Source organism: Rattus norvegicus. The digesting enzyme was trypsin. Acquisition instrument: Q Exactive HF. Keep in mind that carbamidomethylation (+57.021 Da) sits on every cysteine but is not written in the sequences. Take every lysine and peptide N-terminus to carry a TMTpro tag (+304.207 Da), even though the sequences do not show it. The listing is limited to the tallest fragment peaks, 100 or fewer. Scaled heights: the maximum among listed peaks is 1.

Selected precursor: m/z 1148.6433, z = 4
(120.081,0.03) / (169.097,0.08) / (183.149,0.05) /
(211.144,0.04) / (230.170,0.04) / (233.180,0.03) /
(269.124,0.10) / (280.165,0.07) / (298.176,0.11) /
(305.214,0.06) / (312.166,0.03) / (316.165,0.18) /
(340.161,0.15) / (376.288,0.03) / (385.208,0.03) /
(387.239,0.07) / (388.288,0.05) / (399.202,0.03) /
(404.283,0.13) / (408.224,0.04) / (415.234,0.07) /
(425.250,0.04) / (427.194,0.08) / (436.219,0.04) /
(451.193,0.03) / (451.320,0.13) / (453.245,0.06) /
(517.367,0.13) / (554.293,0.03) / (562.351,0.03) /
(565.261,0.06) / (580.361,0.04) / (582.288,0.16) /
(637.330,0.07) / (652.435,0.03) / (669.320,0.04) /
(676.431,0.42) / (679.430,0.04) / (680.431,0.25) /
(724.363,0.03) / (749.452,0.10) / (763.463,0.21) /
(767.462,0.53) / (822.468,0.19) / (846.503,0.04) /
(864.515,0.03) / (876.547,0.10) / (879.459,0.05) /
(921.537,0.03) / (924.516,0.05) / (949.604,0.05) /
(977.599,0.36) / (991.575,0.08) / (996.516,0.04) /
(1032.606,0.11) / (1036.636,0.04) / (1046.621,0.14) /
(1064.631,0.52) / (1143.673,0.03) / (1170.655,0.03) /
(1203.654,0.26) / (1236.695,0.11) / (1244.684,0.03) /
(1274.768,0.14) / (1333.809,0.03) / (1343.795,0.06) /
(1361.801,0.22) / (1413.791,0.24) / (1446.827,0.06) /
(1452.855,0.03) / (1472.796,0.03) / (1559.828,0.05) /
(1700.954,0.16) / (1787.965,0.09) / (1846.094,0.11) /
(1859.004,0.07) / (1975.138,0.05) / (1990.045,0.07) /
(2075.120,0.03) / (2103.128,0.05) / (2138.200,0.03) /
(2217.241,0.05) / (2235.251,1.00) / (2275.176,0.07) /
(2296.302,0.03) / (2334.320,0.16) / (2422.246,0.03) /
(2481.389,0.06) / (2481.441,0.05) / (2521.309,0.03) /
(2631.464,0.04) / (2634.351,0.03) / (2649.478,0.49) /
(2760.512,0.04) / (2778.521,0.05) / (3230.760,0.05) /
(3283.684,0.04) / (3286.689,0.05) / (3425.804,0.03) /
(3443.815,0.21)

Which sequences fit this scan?
VLYSPISPLSPGNALEPAFVPYEKPLPDDISPQK
Conf.: 0.99

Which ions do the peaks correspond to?
F immonium 120.081 | internal-PA 169.097 | internal-PI-CO 183.149 | internal-PI 211.144 | internal-PGN 269.124 | internal-SPI-H2O 280.165 | internal-SPI 298.176 | intact tag 305.214 | internal-PAF 316.165 | internal-PGNA 340.161 | a_1 376.288 | internal-SPIS 385.208 | b_1 404.283 | internal-PAFV 415.234 | y_1 451.320 | internal-PGNAL 453.245 | b_2 517.367 | y_2-NH3 562.351 | internal-PGNALE 582.288 | a_3 652.435 | y_3 676.431 | b_3 680.431 | b_4-H2O 749.452 | y_4 763.463 | b_4 767.462 | internal-PYEK 822.468 | b_5-H2O 846.503 | b_5 864.515 | y_5 876.547 | a_6 949.604 | b_6 977.599 | y_6 991.575 | internal-PYEKPL 1032.606 | a_7 1036.636 | b_7-H2O 1046.621 | b_7 1064.631 | b_8-H2O 1143.673 | y_8 1203.654 | b_9 1274.768 | a_10 1333.809 | b_10-H2O 1343.795 | b_10 1361.801 | y_10 1413.791 | b_14 1700.954 | y_11 1846.094 | y_12 1975.138 | y_13 2138.200 | y_14-H2O 2217.241 | y_14 2235.251 | y_15 2334.320 | y_16 2481.389 | y_18-H2O 2631.464 | y_18 2649.478 | y_19-H2O 2760.512 | y_19 2778.521 | y_24 3230.760

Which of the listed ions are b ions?
b1, b2, b3, b4, b5, b6, b7, b9, b10 and b14.

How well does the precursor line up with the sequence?
The calculated m/z equals 1148.6435; accordingly, the error equals -0.1 ppm.

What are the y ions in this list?
y1, y3, y4, y5, y6, y8, y10, y11, y12, y13, y14, y15, y16, y18, y19 and y24.